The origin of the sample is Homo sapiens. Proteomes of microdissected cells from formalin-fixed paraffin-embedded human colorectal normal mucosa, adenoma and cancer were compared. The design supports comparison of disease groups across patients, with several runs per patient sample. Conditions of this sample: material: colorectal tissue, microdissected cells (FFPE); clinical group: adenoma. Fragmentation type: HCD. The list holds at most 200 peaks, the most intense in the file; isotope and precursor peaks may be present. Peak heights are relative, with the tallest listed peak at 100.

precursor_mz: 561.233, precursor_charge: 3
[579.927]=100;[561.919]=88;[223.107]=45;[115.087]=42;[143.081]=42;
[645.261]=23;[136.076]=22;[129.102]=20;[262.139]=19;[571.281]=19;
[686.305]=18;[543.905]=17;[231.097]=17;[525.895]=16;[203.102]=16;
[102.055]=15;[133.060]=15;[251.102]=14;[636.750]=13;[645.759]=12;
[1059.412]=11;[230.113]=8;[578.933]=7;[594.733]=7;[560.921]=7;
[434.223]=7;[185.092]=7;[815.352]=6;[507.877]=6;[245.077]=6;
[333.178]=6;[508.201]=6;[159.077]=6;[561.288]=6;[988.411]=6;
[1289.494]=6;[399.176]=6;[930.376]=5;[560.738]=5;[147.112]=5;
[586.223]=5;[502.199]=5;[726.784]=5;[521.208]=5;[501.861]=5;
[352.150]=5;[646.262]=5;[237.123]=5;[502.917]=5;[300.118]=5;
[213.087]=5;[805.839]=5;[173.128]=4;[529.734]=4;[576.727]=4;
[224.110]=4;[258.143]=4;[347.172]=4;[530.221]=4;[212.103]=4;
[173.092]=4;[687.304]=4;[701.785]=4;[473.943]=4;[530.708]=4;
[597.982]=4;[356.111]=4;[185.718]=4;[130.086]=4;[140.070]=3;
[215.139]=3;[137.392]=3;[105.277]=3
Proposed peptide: AASYTEEDEN(+0.98)HTAKD [near certain]
Matched intensity: 53%
Bonds covered: 13 of 14
Protein: Desmoglein-2 (DSG2, Q14126)
Organism: Homo sapiens
Measured neutral mass: 1680.677 Da
Residues the ladder does not order: K14-D15
Ion assignments: 102.055 immonium E, 115.087 a2, 136.076 immonium Y, 143.081 b2, 159.077 AS internal, 173.092 TA internal, 203.102 TE-28 internal, 212.103 b3-18, 213.087 TE-18 internal, 223.107 SY-28 internal, 224.110 SY-28 internal 13C, 230.113 b3, 231.097 TE internal, 245.077 ED internal, 251.102 SY internal, 262.139 y2, 333.178 y3, 352.150 SYT internal, 399.176 y7-18^2, 434.223 y4, 521.208 y9-18^2, 530.221 y9^2, 571.281 y5, 586.223 y10-17^2, 594.733 y10^2, 636.750 y11-17^2, 645.261 y11^2, 645.759 y11^2 13C, 646.262 y11^2 13C2, 686.305 y6, 687.304 y6 13C, 701.785 b13-18^2, 726.784 y12^2, 805.839 y14^2, 815.352 y7, 930.376 y8, 1059.412 y9, 1289.494 y11